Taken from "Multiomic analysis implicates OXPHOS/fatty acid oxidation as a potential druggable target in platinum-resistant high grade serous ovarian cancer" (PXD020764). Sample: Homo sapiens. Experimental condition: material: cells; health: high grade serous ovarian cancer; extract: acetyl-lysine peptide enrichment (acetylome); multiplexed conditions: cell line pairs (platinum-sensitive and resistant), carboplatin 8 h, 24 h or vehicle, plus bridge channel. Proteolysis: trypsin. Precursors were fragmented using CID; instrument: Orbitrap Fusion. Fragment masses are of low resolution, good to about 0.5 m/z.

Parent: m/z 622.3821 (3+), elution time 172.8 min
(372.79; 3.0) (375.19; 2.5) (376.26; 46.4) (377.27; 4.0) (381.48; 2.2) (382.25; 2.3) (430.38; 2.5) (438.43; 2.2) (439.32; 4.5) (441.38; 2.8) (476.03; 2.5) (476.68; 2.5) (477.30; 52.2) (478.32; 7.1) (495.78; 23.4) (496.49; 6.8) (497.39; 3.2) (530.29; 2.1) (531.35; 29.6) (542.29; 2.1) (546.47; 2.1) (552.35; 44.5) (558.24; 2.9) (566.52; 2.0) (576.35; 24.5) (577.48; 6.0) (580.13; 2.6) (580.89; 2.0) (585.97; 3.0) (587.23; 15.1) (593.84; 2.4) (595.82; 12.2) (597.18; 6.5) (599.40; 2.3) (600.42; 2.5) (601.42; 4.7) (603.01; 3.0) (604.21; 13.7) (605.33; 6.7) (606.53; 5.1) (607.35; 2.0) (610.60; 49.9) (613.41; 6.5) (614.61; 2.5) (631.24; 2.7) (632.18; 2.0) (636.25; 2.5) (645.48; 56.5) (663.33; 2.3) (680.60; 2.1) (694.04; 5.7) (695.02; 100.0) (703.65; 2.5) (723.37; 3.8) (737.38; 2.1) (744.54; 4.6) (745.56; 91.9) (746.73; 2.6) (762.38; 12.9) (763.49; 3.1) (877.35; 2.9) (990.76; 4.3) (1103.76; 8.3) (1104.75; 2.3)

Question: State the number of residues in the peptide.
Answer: 12 residues.

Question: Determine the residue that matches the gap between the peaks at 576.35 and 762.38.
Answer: Gap: 186.03 | Match: tryptophan (W) | Residue mass: 186.08

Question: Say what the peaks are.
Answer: y1 +K[TMT6plex] at 376.26, y2 +T at 477.30, y3 +V at 576.35, y4 +W at 762.38, b4 at 663.33, b7++ +TLL at 495.78, b8 +L at 1103.76, b8++ at 552.35, b9++ +W at 645.48, b10++ +V at 695.02, b11++ +T at 745.56, y1 13C at 377.27, y2 13C at 478.32, y3 13C at 577.48, y4 13C at 763.49, b8 13C at 1104.75

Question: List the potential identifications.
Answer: [TMT6plex]-SQAFTLLLWVTK[TMT6plex] (99%)

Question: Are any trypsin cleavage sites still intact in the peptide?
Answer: Zero.

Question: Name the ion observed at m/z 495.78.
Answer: m/z 495.78 corresponds to b7++, i.e. the first 7 residues (SQAFTLL), charge 2+.

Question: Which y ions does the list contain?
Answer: y1, y2, y3 and y4.

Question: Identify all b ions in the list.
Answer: b4, b7, b8, b9, b10 and b11.